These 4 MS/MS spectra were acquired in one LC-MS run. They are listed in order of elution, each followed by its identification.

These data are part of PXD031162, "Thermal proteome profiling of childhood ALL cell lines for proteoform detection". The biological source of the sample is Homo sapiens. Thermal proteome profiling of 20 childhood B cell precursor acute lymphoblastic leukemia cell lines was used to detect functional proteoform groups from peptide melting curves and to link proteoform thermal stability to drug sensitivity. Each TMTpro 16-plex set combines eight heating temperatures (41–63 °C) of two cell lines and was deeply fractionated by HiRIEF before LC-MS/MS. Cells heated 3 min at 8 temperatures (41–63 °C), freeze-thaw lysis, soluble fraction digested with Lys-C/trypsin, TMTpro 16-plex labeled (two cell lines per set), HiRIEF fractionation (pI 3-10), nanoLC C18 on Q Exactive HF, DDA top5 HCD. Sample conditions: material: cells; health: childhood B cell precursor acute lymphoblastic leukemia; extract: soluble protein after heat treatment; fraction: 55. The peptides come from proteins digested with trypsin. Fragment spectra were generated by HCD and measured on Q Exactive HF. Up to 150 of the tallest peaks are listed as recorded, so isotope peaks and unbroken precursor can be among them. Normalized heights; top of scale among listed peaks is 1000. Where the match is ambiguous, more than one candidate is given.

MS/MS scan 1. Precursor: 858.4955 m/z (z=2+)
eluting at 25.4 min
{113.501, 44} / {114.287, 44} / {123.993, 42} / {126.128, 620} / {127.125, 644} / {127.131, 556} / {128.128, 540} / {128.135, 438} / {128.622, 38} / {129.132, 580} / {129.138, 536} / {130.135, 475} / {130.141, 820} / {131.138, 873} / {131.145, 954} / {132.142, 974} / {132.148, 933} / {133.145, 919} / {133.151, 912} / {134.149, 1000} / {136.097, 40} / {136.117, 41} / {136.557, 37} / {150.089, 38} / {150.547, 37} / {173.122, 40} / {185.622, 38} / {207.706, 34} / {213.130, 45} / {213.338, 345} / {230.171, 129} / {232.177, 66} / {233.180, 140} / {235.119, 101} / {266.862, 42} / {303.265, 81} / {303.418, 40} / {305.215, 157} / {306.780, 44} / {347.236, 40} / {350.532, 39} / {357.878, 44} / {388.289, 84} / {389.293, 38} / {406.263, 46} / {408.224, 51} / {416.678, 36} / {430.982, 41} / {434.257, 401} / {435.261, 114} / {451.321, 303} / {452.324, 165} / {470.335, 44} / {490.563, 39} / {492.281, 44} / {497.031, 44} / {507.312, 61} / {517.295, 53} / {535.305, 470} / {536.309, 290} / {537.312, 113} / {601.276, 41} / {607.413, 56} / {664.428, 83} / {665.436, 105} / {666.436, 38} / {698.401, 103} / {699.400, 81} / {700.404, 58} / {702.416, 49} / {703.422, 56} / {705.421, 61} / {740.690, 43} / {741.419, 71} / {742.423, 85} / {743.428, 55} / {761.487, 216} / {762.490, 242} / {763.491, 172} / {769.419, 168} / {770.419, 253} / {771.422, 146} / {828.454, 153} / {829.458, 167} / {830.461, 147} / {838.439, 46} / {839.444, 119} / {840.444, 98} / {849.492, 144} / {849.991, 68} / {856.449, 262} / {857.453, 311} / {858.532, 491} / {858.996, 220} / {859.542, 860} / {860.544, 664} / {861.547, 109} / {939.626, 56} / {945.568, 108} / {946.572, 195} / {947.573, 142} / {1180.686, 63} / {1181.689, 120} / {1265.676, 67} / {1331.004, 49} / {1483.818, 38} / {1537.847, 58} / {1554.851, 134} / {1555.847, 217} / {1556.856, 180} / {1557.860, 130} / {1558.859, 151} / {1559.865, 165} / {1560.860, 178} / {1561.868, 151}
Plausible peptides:
- [TMTpro]-ETPHSPPGGVK[TMTpro] with an M+2 precursor, high
PTMs: a TMTpro tag on the N-terminus and a TMTpro tag on K11 | Chemical formula: C64[13C]14H126N16[15N]4O22 | Calculated monoisotopic mass: 1712.9707 Da | Share of listed intensity explained: 72% | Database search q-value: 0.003
Assignments:
| m/z | ion |
|---|---|
| 451.321 | y1 |
| 607.413 | y3 |
| 664.428 | y4 |
| 761.487 | y5 |
| 945.568 | y7 |
| 434.257 | b1 |
| 535.305 | b2 |
| 769.419 | b4 |
| 856.449 | b5 |
| 517.295 | b2-H2O |
| 838.439 | b5-H2O |
| 406.263 | a1 |
| 507.312 | a2 |
| 741.419 | a4 |
| 828.454 | a5 |
| 408.224 | PPGGV internal |
| 305.215 | tag ion |
| 126.128 | reporter ion |
| 127.125 | reporter ion |
| 127.131 | reporter ion |
| 128.128 | reporter ion |
| 128.135 | reporter ion |
| 129.132 | reporter ion |
| 129.138 | reporter ion |
| 130.135 | reporter ion |
| 130.141 | reporter ion |
| 131.138 | reporter ion |
| 131.145 | reporter ion |
| 132.142 | reporter ion |
| 132.148 | reporter ion |
| 133.145 | reporter ion |
| 133.151 | reporter ion |
| 134.149 | reporter ion |
| 435.261 | b1+i |
| 452.324 | y1+i |
| 536.309 | b2+i |
| 537.312 | b2+2i |
| 665.436 | y4+i |
| 666.436 | y4+2i |
| 742.423 | a4+i |
| 743.428 | a4+2i |
| 762.490 | y5+i |
| 763.491 | y5+2i |
| 770.419 | b4+i |
| 771.422 | b4+2i |
| 829.458 | a5+i |
| 830.461 | a5+2i |
| 839.444 | b5-H2O+i |
| 840.444 | b5-H2O+2i |
| 857.453 | b5+i |
| 946.572 | y7+i |
| 947.573 | y7+2i |

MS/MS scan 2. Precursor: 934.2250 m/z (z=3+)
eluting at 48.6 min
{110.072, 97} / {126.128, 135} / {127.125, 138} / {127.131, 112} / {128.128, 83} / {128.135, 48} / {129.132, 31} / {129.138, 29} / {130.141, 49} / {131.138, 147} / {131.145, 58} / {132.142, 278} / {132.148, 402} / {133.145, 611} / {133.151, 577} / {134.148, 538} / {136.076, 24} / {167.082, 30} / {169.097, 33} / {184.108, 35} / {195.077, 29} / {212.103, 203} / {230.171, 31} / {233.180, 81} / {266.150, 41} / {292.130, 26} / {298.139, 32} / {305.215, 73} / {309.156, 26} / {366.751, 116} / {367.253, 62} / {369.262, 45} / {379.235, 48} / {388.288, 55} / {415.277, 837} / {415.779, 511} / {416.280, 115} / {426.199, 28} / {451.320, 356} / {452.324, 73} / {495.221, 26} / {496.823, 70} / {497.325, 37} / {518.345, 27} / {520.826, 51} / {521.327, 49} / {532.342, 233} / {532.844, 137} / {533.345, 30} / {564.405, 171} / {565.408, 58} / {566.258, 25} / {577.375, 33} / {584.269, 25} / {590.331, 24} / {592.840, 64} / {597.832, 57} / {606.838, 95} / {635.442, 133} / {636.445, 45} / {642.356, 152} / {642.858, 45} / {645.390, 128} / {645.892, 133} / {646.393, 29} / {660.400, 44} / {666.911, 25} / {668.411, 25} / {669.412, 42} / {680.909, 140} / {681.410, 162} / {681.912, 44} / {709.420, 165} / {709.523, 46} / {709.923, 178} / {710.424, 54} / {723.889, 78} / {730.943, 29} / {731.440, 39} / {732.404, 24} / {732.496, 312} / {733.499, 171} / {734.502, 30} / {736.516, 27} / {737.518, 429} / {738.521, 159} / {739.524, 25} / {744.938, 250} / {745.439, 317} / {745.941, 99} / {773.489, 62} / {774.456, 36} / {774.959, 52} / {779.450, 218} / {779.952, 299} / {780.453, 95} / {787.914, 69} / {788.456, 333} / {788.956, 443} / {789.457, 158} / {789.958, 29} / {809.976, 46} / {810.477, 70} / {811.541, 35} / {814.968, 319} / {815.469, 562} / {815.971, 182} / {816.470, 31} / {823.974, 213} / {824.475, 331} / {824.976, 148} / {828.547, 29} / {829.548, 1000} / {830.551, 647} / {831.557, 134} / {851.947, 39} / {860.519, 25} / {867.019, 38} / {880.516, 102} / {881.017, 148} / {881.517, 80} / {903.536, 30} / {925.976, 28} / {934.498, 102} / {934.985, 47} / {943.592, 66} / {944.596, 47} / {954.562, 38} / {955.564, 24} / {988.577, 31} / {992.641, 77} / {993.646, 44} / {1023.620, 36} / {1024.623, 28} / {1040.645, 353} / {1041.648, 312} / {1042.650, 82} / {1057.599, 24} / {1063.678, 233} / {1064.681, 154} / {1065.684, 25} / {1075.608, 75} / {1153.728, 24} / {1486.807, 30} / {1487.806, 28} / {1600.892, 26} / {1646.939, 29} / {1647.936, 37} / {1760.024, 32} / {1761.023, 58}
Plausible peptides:
- [TMTpro]-K[TMTpro]PSAAPEAGASALPNPPALK[TMTpro] with an M+1 precursor, high
PTMs: a TMTpro tag on the N-terminus, a TMTpro tag on K1 and a TMTpro tag on K20 | Chemical formula: C108[13C]21H214N26[15N]6O35 | Calculated monoisotopic mass: 2798.6476 Da | Share of listed intensity explained: 88% | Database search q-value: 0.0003
Assignments:
| m/z | ion |
|---|---|
| 451.320 | y1 |
| 564.405 | y2 |
| 635.442 | y3 |
| 732.496 | y4 |
| 366.751 | y4^2 |
| 829.548 | y5 |
| 415.277 | y5^2 |
| 943.592 | y6 |
| 1040.645 | y7 |
| 520.826 | y7^2 |
| 1153.728 | y8 |
| 737.518 | b1 |
| 369.262 | b1^2 |
| 992.641 | b4 |
| 496.823 | b4^2 |
| 1063.678 | b5 |
| 532.342 | b5^2 |
| 645.390 | b7^2 |
| 680.909 | b8^2 |
| 709.420 | b9^2 |
| 744.938 | b10^2 |
| 788.456 | b11^2 |
| 1646.939 | b12 |
| 823.974 | b12^2 |
| 1760.024 | b13 |
| 880.516 | b13^2 |
| 1023.620 | y7-NH3 |
| 779.450 | b11-H2O^2 |
| 814.968 | b12-H2O^2 |
| 709.523 | a1 |
| 169.097 | AP internal |
| 184.108 | PN-CO internal |
| 212.103 | PN internal |
| 266.150 | PPA internal |
| 298.139 | APE internal |
| 309.156 | PNP internal |
| 379.235 | PPAL internal |
| 426.199 | PEAGA internal |
| 590.331 | PNPPAL internal |
| 305.215 | tag ion |
| 126.128 | reporter ion |
| 127.125 | reporter ion |
| 127.131 | reporter ion |
| 128.128 | reporter ion |
| 128.135 | reporter ion |
| 129.132 | reporter ion |
| 129.138 | reporter ion |
| 130.141 | reporter ion |
| 131.138 | reporter ion |
| 131.145 | reporter ion |
| 132.142 | reporter ion |
| 132.148 | reporter ion |
| 133.145 | reporter ion |
| 133.151 | reporter ion |
| 134.148 | reporter ion |
| 367.253 | y4^2+i |
| 415.779 | y5^2+i |
| 416.280 | y5^2+2i |
| 452.324 | y1+i |
| 497.325 | b4^2+i |
| 521.327 | y7^2+i |
| 532.844 | b5^2+i |
| 533.345 | b5^2+2i |
| 565.408 | y2+i |
| 636.445 | y3+i |
| 645.892 | b7^2+i |
| 646.393 | b7^2+2i |
| 681.410 | b8^2+i |
| 681.912 | b8^2+2i |
| 709.923 | b9^2+i |
| 710.424 | b9^2+2i |
| 733.499 | y4+i |
| 734.502 | y4+2i |
| 738.521 | b1+i |
| 739.524 | b1+2i |
| 745.439 | b10^2+i |
| 745.941 | b10^2+2i |
| 779.952 | b11-H2O^2+i |
| 780.453 | b11-H2O^2+2i |
| 788.956 | b11^2+i |
| 789.457 | b11^2+2i |
| 789.958 | b11^2+3i |
| 815.469 | b12-H2O^2+i |
| 815.971 | b12-H2O^2+2i |
| 816.470 | b12-H2O^2+3i |
| 824.475 | b12^2+i |
| 824.976 | b12^2+2i |
| 830.551 | y5+i |
| 831.557 | y5+2i |
| 881.017 | b13^2+i |
| 881.517 | b13^2+2i |
| 944.596 | y6+i |
| 993.646 | b4+i |
| 1024.623 | y7-NH3+i |
| 1041.648 | y7+i |
| 1042.650 | y7+2i |
| 1064.681 | b5+i |
| 1065.684 | b5+2i |
| 1647.936 | b12+i |
| 1761.023 | b13+i |

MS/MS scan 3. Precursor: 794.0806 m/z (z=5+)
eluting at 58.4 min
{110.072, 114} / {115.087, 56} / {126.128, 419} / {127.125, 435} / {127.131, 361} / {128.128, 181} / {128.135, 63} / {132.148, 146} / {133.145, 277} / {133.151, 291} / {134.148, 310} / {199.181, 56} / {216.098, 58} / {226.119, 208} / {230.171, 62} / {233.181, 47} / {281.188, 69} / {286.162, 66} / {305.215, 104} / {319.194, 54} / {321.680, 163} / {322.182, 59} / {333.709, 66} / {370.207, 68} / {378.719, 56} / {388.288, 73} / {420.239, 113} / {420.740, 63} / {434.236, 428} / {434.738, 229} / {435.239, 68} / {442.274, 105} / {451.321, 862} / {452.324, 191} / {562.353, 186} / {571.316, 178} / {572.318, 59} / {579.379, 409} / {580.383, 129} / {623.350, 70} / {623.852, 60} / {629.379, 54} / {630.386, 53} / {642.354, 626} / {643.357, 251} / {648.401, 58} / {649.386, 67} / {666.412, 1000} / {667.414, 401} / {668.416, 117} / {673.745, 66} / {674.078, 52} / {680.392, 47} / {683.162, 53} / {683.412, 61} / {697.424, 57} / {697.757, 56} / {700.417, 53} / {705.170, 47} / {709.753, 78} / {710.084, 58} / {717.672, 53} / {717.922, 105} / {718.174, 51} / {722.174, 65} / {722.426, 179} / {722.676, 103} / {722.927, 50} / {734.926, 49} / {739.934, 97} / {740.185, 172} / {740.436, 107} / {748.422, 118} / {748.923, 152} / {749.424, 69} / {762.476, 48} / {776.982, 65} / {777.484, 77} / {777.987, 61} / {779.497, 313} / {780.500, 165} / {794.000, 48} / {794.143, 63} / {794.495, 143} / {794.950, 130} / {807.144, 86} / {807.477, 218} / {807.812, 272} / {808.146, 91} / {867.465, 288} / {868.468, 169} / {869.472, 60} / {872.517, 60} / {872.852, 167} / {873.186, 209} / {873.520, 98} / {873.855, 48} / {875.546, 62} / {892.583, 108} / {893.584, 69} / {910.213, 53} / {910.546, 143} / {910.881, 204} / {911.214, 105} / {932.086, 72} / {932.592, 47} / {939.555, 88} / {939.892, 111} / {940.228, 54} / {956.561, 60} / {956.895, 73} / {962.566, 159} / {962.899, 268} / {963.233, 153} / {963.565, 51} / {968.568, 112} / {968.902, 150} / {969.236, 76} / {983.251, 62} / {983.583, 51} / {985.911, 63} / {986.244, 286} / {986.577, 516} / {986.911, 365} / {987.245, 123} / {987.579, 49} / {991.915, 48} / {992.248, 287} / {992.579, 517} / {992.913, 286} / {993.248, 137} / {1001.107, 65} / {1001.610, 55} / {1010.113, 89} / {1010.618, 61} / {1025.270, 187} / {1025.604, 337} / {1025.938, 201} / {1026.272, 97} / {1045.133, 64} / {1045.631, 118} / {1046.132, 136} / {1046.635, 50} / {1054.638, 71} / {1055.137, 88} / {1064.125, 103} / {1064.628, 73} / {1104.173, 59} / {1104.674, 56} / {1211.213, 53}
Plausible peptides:
- [TMTpro]-HEAPQPPLALHPTK[TMTpro]PPVPVISSAVLLSQK[TMTpro] with an M+2 precursor, high
PTMs: a TMTpro tag on the N-terminus, a TMTpro tag on K14 and a TMTpro tag on K29 | Chemical formula: C165[13C]21H306N40[15N]6O47 | Calculated monoisotopic mass: 3963.3495 Da | Share of listed intensity explained: 63% | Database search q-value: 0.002
Assignments:
| m/z | ion |
|---|---|
| 451.321 | y1 |
| 579.379 | y2 |
| 666.412 | y3 |
| 333.709 | y3^2 |
| 779.497 | y4 |
| 892.583 | y5 |
| 442.274 | b1 |
| 571.316 | b2 |
| 286.162 | b2^2 |
| 642.354 | b3 |
| 321.680 | b3^2 |
| 370.207 | b4^2 |
| 867.465 | b5 |
| 434.236 | b5^2 |
| 623.350 | b9^2 |
| 748.422 | b11^2 |
| 807.144 | b17^3 |
| 872.517 | b19^3 |
| 910.213 | b20^3 |
| 991.915 | b23^3 |
| 562.353 | y2-NH3 |
| 648.401 | y3-H2O |
| 649.386 | y3-NH3 |
| 762.476 | y4-NH3 |
| 875.546 | y5-NH3 |
| 216.098 | SQ internal |
| 226.119 | PQ internal |
| 629.379 | PPLALH internal |
| 110.072 | imm H |
| 305.215 | tag ion |
| 126.128 | reporter ion |
| 127.125 | reporter ion |
| 127.131 | reporter ion |
| 128.128 | reporter ion |
| 128.135 | reporter ion |
| 132.148 | reporter ion |
| 133.145 | reporter ion |
| 133.151 | reporter ion |
| 134.148 | reporter ion |
| 322.182 | b3^2+i |
| 434.738 | b5^2+i |
| 435.239 | b5^2+2i |
| 452.324 | y1+i |
| 572.318 | b2+i |
| 580.383 | y2+i |
| 623.852 | b9^2+i |
| 630.386 | PPLALH internal+i |
| 643.357 | b3+i |
| 667.414 | y3+i |
| 668.416 | y3+2i |
| 748.923 | b11^2+i |
| 749.424 | b11^2+2i |
| 780.500 | y4+i |
| 807.477 | b17^3+i |
| 807.812 | b17^3+2i |
| 808.146 | b17^3+3i |
| 868.468 | b5+i |
| 869.472 | b5+2i |
| 872.852 | b19^3+i |
| 873.186 | b19^3+2i |
| 873.520 | b19^3+3i |
| 893.584 | y5+i |
| 910.546 | b20^3+i |
| 910.881 | b20^3+2i |
| 911.214 | b20^3+3i |
| 992.248 | b23^3+i |
| 992.579 | b23^3+2i |
| 992.913 | b23^3+3i |

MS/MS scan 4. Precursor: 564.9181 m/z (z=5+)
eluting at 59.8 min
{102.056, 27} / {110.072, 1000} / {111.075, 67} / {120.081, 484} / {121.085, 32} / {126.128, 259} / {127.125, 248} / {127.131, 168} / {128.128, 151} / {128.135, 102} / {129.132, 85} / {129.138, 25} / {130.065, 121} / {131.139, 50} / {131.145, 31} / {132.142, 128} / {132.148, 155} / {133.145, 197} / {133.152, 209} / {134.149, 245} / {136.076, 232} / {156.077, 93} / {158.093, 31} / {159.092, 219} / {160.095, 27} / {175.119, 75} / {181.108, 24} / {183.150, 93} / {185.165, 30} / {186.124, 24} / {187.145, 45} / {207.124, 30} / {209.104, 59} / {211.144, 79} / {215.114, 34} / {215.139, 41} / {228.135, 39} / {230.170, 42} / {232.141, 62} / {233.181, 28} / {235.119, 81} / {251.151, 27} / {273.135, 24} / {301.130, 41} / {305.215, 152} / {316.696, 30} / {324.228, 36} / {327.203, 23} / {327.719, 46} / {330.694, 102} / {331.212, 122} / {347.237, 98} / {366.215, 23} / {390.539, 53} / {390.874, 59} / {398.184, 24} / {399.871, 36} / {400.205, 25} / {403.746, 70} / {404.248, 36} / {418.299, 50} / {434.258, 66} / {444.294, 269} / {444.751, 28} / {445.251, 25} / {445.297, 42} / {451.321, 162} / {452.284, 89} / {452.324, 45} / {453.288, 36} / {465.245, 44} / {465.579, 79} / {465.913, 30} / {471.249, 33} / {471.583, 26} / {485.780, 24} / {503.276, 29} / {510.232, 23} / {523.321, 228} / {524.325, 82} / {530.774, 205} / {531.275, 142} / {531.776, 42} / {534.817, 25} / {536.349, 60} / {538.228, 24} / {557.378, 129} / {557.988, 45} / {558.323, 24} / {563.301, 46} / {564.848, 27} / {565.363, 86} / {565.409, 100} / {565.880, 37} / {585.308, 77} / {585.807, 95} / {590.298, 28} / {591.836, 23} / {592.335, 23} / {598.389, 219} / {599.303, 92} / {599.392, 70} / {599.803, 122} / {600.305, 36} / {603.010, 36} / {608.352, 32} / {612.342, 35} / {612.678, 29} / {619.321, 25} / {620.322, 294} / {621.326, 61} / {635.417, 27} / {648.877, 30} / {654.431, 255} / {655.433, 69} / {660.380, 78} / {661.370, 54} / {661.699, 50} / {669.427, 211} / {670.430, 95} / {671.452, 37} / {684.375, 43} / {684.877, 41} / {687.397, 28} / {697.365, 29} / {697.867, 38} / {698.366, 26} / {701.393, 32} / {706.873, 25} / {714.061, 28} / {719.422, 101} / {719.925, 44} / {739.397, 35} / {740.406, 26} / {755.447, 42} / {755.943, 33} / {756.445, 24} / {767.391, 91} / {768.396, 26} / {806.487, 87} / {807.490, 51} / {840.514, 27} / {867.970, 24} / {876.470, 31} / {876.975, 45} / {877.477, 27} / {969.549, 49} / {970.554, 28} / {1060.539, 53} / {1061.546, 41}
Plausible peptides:
- [TMTpro]-FAHIDGDHLTLLNVYHAFK[TMTpro] with an M+1 precursor, high
PTMs: a TMTpro tag on the N-terminus and a TMTpro tag on K19 | Chemical formula: C120[13C]14H201N29[15N]4O33 | Calculated monoisotopic mass: 2818.5416 Da | Share of listed intensity explained: 62% | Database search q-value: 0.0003
Assignments:
| m/z | ion |
|---|---|
| 451.321 | y1 |
| 598.389 | y2 |
| 669.427 | y3 |
| 806.487 | y4 |
| 403.746 | y4^2 |
| 969.549 | y5 |
| 534.817 | y6^2 |
| 591.836 | y7^2 |
| 755.447 | y10^2 |
| 452.284 | b1 |
| 523.321 | b2 |
| 660.380 | b3 |
| 330.694 | b3^2 |
| 444.751 | b5^2 |
| 1060.539 | b7 |
| 530.774 | b7^2 |
| 599.303 | b8^2 |
| 399.871 | b8^3 |
| 471.249 | b10^3 |
| 876.470 | b13^2 |
| 590.298 | b8-H2O^2 |
| 697.365 | b10-H2O^2 |
| 867.970 | b13-NH3^2 |
| 181.108 | AH-CO internal |
| 187.145 | LT-CO internal |
| 209.104 | AH internal |
| 215.139 | LT internal |
| 228.135 | LN internal |
| 251.151 | HI internal |
| 273.135 | YH-CO internal |
| 301.130 | YH internal |
| 327.203 | LNV internal |
| 110.072 | imm H |
| 120.081 | imm F |
| 136.076 | imm Y |
| 305.215 | tag ion |
| 126.128 | reporter ion |
| 127.125 | reporter ion |
| 127.131 | reporter ion |
| 128.128 | reporter ion |
| 128.135 | reporter ion |
| 129.132 | reporter ion |
| 129.138 | reporter ion |
| 131.139 | reporter ion |
| 131.145 | reporter ion |
| 132.142 | reporter ion |
| 132.148 | reporter ion |
| 133.145 | reporter ion |
| 133.152 | reporter ion |
| 134.149 | reporter ion |
| 111.075 | imm H+i |
| 121.085 | imm F+i |
| 400.205 | b8^3+i |
| 404.248 | y4^2+i |
| 445.251 | b5^2+i |
| 452.324 | y1+i |
| 453.288 | b1+i |
| 471.583 | b10^3+i |
| 524.325 | b2+i |
| 531.275 | b7^2+i |
| 531.776 | b7^2+2i |
| 592.335 | y7^2+i |
| 599.392 | y2+i |
| 599.803 | b8^2+i |
| 600.305 | b8^2+2i |
| 670.430 | y3+i |
| 697.867 | b10-H2O^2+i |
| 698.366 | b10-H2O^2+2i |
| 755.943 | y10^2+i |
| 756.445 | y10^2+2i |
| 807.490 | y4+i |
| 876.975 | b13^2+i |
| 877.477 | b13^2+2i |
| 970.554 | y5+i |
| 1061.546 | b7+i |